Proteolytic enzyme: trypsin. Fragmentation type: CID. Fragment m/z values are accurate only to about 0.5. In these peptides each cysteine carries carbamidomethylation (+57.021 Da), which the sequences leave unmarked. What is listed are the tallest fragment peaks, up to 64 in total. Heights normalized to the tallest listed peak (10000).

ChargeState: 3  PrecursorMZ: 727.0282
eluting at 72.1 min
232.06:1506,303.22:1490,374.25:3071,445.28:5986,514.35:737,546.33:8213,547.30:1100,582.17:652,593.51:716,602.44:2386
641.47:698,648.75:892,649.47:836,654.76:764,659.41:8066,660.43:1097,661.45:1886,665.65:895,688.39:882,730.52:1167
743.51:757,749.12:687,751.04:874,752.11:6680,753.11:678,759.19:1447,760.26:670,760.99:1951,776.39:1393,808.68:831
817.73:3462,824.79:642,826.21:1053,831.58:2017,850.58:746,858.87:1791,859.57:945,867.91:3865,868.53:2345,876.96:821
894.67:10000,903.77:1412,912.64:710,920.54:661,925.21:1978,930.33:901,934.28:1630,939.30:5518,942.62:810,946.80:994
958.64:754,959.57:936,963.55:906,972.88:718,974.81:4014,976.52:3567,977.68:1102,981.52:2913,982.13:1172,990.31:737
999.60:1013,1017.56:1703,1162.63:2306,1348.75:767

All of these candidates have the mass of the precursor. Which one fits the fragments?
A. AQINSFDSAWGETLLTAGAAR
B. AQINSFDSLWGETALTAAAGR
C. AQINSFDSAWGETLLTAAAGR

B, AQINSFDSLWGETALTAAAGR.

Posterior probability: 0.99
Peaks accounted for:
894.67  b17-H2O++
546.33  y6
659.41  y7
752.11  b14-H2O++
445.28  y5
939.30  b18++
974.81  b19++
867.91  b16++
976.52  b9
817.73  b15++
374.25  y4
981.52  y19-H2O++
602.44  y12++
1162.63  b10
831.58  y9
925.21  y18-H2O++
760.99  b14++
661.45  b6
1017.56  y11
934.28  y18++
232.06  y2
303.22  y3
903.77  b17++
776.39  b7
730.52  y8
977.68  b9 M+1
547.30  y6 M+1
660.43  y7 M+1
999.60  y11-H2O
959.57  b9-NH3
751.04  y15-H2O++
808.68  b15-H2O++
876.96  y17++
1348.75  b12
958.64  b9-H2O
514.35  b5
593.51  y12-H2O++
641.47  y7-H2O